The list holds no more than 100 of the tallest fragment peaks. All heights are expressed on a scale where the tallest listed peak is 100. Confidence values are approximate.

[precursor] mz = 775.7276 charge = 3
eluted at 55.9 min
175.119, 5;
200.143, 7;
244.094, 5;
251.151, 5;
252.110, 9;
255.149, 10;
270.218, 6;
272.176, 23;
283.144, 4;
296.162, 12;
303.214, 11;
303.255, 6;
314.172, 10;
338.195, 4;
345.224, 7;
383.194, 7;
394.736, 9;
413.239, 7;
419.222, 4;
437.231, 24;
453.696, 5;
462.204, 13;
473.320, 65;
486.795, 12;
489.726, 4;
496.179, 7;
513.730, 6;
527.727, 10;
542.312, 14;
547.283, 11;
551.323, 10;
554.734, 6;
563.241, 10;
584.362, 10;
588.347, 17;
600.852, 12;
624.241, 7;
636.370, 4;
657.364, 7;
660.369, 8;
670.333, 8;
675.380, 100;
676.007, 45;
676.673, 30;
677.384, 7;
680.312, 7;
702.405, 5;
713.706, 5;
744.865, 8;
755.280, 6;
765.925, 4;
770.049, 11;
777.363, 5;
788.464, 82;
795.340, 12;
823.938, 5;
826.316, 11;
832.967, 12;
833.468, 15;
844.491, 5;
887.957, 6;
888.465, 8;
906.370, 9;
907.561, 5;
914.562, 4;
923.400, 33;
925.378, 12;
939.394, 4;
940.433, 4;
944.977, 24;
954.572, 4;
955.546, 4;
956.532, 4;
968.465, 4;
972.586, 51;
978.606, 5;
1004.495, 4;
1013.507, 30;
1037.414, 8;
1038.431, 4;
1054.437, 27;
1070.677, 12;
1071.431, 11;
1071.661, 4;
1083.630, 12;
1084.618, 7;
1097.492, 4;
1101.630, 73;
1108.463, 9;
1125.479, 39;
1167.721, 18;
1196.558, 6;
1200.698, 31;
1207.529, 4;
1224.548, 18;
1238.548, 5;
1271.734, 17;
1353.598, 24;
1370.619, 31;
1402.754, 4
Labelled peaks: NE internal = 244.094; LH internal = 251.151; HN internal = 252.110; a2 = 272.176; EK[Propionyl]-18 internal = 296.162; y2 = 303.214; EK[Propionyl] internal = 314.172; y6(2+) = 338.195; y7(2+) = 394.736; VEK[Propionyl] internal = 413.239; b3-18 = 419.222; b3 = 437.231; b7-17(2+) = 453.696; b7(2+) = 462.204; y4 = 473.320; y8(2+) = 486.795; HNED internal = 496.179; b8(2+) = 527.727; y9-18(2+) = 542.312; y9(2+) = 551.323; b9-17(2+) = 554.734; b9(2+) = 563.241; y5 = 588.347; y10(2+) = 600.852; y11(2+) = 636.370; y6-18 = 657.364; y6 = 675.380; y17(3+) = 676.007; b5 = 680.312; y18(3+) = 713.706; y13(2+) = 765.925; prec-17(3+) = 770.049; y7 = 788.464; b6 = 795.340; y15(2+) = 887.957; y15(2+) M+1 = 888.465; b7-17 = 906.370; b7 = 923.400; y16(2+) = 944.977; y8-18 = 954.572; y8 = 972.586; y17-18(2+) = 1004.495; y17(2+) = 1013.507; b8-17 = 1037.414; b8 = 1054.437; a9 = 1097.492; y9 = 1101.630; b9-17 = 1108.463; b9 = 1125.479; a10 = 1196.558; y10 = 1200.698; b10-17 = 1207.529; b10 = 1224.548; y11 = 1271.734; b11 = 1353.598
Top hit: WLHNEDQMAVEK[Propionyl]LSDGIRK
P(correct): 0.90
Chemical formula: C101H161N29O32S; Calculated mass: 2324.1583 Da; Mass error: +1.1 ppm; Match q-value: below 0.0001; Protein: Transaldolase (TALDO1, P37837); Location: 296-314; Organism: Homo sapiens

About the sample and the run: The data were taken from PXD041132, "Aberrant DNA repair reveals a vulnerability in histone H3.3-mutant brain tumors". This one is from Homo sapiens. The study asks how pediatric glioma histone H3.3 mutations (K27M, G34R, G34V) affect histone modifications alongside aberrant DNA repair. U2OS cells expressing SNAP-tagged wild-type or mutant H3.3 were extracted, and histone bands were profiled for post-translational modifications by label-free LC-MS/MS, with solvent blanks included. The sample: strain: U2OS; material: cells (histone gel bands from total extract). The enzyme used for digestion was trypsin. Setup: Q Exactive HF, HCD.